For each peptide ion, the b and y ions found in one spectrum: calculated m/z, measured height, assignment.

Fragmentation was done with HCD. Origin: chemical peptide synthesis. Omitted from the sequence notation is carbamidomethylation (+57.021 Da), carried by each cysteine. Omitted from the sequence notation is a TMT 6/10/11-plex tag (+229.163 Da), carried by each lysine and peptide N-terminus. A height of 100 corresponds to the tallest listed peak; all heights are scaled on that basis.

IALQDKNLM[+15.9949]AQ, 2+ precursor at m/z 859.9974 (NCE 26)
343.254 <38%> = b1
414.291 <19%> = b2
527.375 <19%> = b3
564.363 <6%> = b6^2+
621.385 <25%> = b7^2+
655.434 <12%> = b4
677.927 <56%> = b8^2+
751.444 <88%> = b9^2+
770.461 <75%> = b5
786.963 <100%> = b10^2+
949.534 <50%> = y6
1064.561 <12%> = y7
1192.619 <19%> = y8
1241.762 <12%> = b7
1305.703 <12%> = y9
1354.846 <12%> = b8
1376.740 <38%> = y10

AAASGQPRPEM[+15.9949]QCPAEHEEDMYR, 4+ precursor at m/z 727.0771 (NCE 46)
175.119 <100%> = y1
235.115 <4%> = y3^2+
301.207 <35%> = b1
338.182 <16%> = y2
372.244 <40%> = b2
443.282 <39%> = b3
469.223 <80%> = y3
484.777 <24%> = b8^2+
490.201 <12%> = y7^2+
530.314 <41%> = b4
584.250 <18%> = y4
587.335 <33%> = b5
597.825 <72%> = b10^2+
671.343 <15%> = b11^2+
713.292 <32%> = y5
715.394 <44%> = b6
735.372 <8%> = b12^2+
815.387 <6%> = b13^2+
842.335 <50%> = y6
979.394 <33%> = y7
1108.436 <12%> = y8
1276.526 <14%> = y10

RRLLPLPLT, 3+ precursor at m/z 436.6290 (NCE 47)
120.066 <46%> = y1
271.690 <50%> = b2^2+
328.232 <31%> = b3^2+
384.774 <39%> = b4^2+
386.271 <12%> = b1
433.300 <100%> = b5^2+
489.842 <20%> = b6^2+
538.369 <3%> = b7^2+
542.372 <11%> = b2
655.456 <11%> = b3
768.541 <7%> = b4
865.593 <17%> = b5

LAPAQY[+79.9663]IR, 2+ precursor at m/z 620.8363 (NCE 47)
175.119 <96%> = y1
288.203 <14%> = y2
343.254 <96%> = b1
414.291 <100%> = b2
511.344 <6%> = b3
531.233 <6%> = y3
582.381 <27%> = b4
659.291 <2%> = y4
710.440 <14%> = b5
730.328 <8%> = y5
827.381 <15%> = y6
898.418 <6%> = y7
953.469 <1%> = b6
1066.554 <2%> = b7

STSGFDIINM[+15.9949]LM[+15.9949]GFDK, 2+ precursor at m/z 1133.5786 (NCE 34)
317.202 <16%> = b1
376.276 <100%> = y1
418.250 <9%> = b2
491.303 <14%> = y2
505.282 <9%> = b3
562.303 <9%> = b4
638.371 <9%> = y3
695.393 <28%> = y4
709.372 <12%> = b5
824.399 <98%> = b6
842.428 <9%> = y5
937.483 <42%> = b7
955.512 <5%> = y6
1050.567 <40%> = b8
1164.610 <21%> = b9
1216.590 <5%> = y8
1311.645 <7%> = b10
1329.674 <5%> = y9
1424.729 <7%> = b11
1442.758 <5%> = y10

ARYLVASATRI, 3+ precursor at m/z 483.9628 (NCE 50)
132.102 <5%> = y1
229.158 <100%> = b2^2+
301.207 <36%> = b1
310.690 <16%> = b3^2+
359.216 <1%> = y7^2+
367.232 <21%> = b4^2+
389.251 <7%> = y3
416.766 <27%> = b5^2+
452.284 <30%> = b6^2+
457.308 <7%> = b2
460.288 <7%> = y4
495.800 <26%> = b7^2+
531.319 <7%> = b8^2+
547.320 <14%> = y5
575.341 <58%> = y10^2+
618.357 <21%> = y6
620.372 <4%> = b3
717.425 <26%> = y7
733.456 <5%> = b4
830.509 <3%> = y8
832.524 <4%> = b5
903.561 <3%> = b6
990.593 <3%> = b7
993.573 <1%> = y9

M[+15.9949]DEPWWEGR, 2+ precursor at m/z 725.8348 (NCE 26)
175.119 <24%> = y1
232.140 <100%> = y2
361.183 <8%> = y3
377.206 <12%> = b1
492.233 <63%> = b2
547.262 <8%> = y4
621.275 <60%> = b3
718.328 <39%> = b4
830.394 <92%> = y6
904.407 <27%> = b5
959.437 <91%> = y7
1074.464 <21%> = y8
1090.487 <14%> = b6
1219.529 <30%> = b7
1276.551 <9%> = b8

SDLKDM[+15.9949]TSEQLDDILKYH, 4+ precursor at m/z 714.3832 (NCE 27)
156.077 <100%> = y1
319.140 <44%> = y2
338.703 <11%> = y3^2+
395.245 <33%> = y4^2+
432.229 <11%> = b2
451.787 <56%> = y5^2+
509.300 <78%> = y6^2+
633.344 <22%> = b7^2+
676.398 <33%> = y3
676.860 <22%> = b8^2+
741.382 <33%> = b9^2+
789.482 <33%> = y4
805.411 <44%> = b10^2+
846.131 <67%> = b16^3+
900.485 <56%> = b17^3+
919.464 <22%> = y13^2+
976.977 <56%> = y14^2+
1033.522 <11%> = b14^2+

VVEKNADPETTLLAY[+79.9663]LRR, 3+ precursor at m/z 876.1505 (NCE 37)
175.119 <11%> = y1
329.239 <9%> = b1
428.307 <4%> = b2
457.807 <2%> = b4^2+
514.829 <5%> = b5^2+
550.347 <5%> = b6^2+
557.350 <4%> = b3
607.861 <100%> = b7^2+
656.387 <1%> = b8^2+
687.334 <2%> = y4
706.869 <7%> = y11^2+
720.909 <4%> = b9^2+
758.371 <4%> = y5
771.432 <2%> = b10^2+
821.956 <2%> = b11^2+
871.455 <6%> = y6
878.498 <2%> = b12^2+
935.040 <1%> = b13^2+
984.539 <2%> = y7
1085.587 <2%> = y8
1186.634 <3%> = y9
1214.714 <6%> = b7
1226.666 <1%> = b17^2+
1412.730 <7%> = y11

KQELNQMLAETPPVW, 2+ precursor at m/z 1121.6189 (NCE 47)
205.097 <69%> = y1
304.166 <57%> = y2
401.218 <57%> = y3
498.271 <98%> = y4
587.428 <100%> = b1
665.881 <33%> = b7^2+
715.487 <51%> = b2
722.423 <8%> = b8^2+
844.529 <76%> = b3
957.613 <26%> = b4
1071.656 <59%> = b5
1199.715 <29%> = b6
1330.755 <6%> = b7
1443.839 <2%> = b8

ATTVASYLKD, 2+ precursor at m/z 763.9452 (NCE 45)
301.207 <95%> = b1
402.255 <72%> = b2
491.303 <40%> = y2
503.303 <100%> = b3
602.371 <55%> = b4
604.387 <19%> = y3
673.408 <45%> = b5
760.440 <33%> = b6
767.450 <8%> = y4
854.482 <9%> = y5
923.504 <5%> = b7
925.519 <8%> = y6
1024.588 <1%> = y7
1036.588 <2%> = b8
1125.635 <2%> = y8
1226.683 <2%> = y9

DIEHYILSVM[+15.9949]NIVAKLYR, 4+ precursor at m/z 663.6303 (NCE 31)
175.119 <4%> = y1
338.182 <1%> = y2
345.197 <2%> = b1
362.695 <98%> = b4^2+
440.284 <3%> = y5^2+
444.227 <100%> = b5^2+
451.266 <1%> = y3
458.281 <2%> = b2
484.625 <1%> = y10^3+
489.819 <5%> = y6^2+
500.769 <54%> = b6^2+
546.361 <2%> = y7^2+
551.330 <1%> = y12^3+
557.311 <22%> = b7^2+
587.324 <32%> = b3
600.827 <6%> = b8^2+
603.382 <9%> = y8^2+
643.380 <3%> = y14^3+
650.361 <1%> = b9^2+
676.900 <16%> = y9^2+
689.066 <4%> = y15^3+
723.879 <2%> = b10^2+
724.383 <38%> = b4
726.434 <14%> = y10^2+
769.950 <56%> = y11^2+
780.900 <2%> = b11^2+
826.492 <76%> = y12^2+
837.442 <1%> = b12^2+
879.561 <2%> = y5
883.034 <44%> = y13^2+
887.446 <7%> = b5
964.566 <17%> = y14^2+
978.630 <3%> = y6
1000.530 <3%> = b6
1113.614 <1%> = b7

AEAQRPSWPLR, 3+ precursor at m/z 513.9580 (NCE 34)
175.119 <100%> = y1
193.132 <3%> = y3^2+
288.203 <2%> = y2
301.207 <8%> = b1
378.214 <15%> = y6^2+
385.256 <28%> = y3
393.227 <70%> = b5^2+
430.250 <40%> = b2
441.753 <1%> = b6^2+
456.264 <3%> = y7^2+
485.269 <21%> = b7^2+
501.287 <37%> = b3
520.293 <3%> = y8^2+
555.812 <41%> = y9^2+
571.335 <12%> = y4
578.309 <85%> = b8^2+
620.333 <10%> = y10^2+
626.835 <32%> = b9^2+
629.346 <18%> = b4
658.367 <15%> = y5
683.377 <62%> = b10^2+
755.420 <86%> = y6